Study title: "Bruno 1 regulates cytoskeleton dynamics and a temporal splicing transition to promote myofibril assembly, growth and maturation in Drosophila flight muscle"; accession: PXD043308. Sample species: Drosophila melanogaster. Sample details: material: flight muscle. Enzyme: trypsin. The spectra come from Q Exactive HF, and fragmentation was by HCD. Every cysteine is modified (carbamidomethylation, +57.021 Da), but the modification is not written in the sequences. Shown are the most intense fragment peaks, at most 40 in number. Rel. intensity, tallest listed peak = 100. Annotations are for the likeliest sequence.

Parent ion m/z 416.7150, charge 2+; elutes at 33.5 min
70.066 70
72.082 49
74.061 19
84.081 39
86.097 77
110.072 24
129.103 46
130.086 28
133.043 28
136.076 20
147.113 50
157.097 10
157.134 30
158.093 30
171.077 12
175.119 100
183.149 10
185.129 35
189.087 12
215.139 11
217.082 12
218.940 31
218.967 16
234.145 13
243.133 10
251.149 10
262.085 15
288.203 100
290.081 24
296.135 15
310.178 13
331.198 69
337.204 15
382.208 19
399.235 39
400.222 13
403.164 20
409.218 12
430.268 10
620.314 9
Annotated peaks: imm. L/I (86.10); imm. P (70.07); y3 (331.20); y1 (147.11); imm. V (72.08); y1-H2O (129.10); imm. K-NH3 (84.08); y1-NH3 (130.09); a1 (133.04); b2 (290.08); b3 (403.16); a2 (262.09); y2 (234.15); y4 (430.27)
Proposed peptides:
- CELVPSK [99%]
Modifications: only the fixed ones; Precursor error: -0.7 ppm; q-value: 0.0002; Protein: AT11025p (fan, Q9VSD3); Position in protein: 122-128; Species: Drosophila melanogaster; Measured neutral mass: 831.415 Da; Order not shown by the fragments: C1-E2